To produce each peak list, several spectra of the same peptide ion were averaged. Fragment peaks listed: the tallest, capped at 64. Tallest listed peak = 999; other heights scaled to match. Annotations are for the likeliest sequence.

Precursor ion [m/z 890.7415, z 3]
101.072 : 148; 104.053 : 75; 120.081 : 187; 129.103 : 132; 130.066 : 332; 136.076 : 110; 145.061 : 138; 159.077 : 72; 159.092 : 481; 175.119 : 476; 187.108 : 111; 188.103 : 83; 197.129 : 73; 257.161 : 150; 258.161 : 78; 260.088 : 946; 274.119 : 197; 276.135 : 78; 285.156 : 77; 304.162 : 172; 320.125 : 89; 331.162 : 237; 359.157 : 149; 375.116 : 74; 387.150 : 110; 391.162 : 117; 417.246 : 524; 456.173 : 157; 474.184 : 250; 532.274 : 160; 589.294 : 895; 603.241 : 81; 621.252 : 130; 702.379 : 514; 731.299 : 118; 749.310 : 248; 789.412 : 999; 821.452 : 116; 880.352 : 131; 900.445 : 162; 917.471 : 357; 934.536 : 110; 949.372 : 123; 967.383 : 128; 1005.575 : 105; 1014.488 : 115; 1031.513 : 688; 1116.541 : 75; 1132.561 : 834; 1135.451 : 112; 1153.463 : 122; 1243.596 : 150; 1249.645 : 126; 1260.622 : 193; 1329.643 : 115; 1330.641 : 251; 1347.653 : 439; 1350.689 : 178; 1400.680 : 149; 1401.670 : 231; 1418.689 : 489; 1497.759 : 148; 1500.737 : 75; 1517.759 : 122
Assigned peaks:
  175.119 y1
  304.162 y2
  417.246 y3
  532.274 y4
  589.294 y5
  702.379 y6
  789.412 y7
  917.471 y8
  1031.513 y9
  1132.561 y10
  1260.622 y11
  1347.653 y12
  1418.689 y13
  1517.759 y14
  145.061 b2
  260.088 b3
  359.157 b4
  474.184 b5
  621.252 b6
  749.310 b8
  880.352 b9
  967.383 b10
  1153.463 b11
  900.445 y8-17
  1014.488 y9-17
  1243.596 y11-17
  1329.643 y12-18
  1400.680 y13-18
  1401.670 y13-17
  1500.737 y14-17
  456.173 b5-18
  603.241 b6-18
  731.299 b8-18
  949.372 b10-18
  1135.451 b11-18
  331.162 a4
  159.077 int AS
  274.119 int SW
  276.135 int FGA
  320.125 int DFG
  387.150 int GDVD
  391.162 int DFGA
  101.072 imm(Q)
  104.053 imm(M)
  120.081 imm(F)
  159.092 imm(W)
Candidate peptides:
1. SGDVDFGAMSWVASQTNQSLGDLER (prob. 0.99)
Modifications: none; Molecular formula: C112H172N32O42S; Calculated monoisotopic mass: 2669.2028 Da; Matched intensity: 84%; From protein: Propionate kinase (tdcD, P11868); Residues whose order the peaks leave open: S1-G2, G7-A8

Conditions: Derived from Escherichia coli. MS2 fragmentation method: HCD.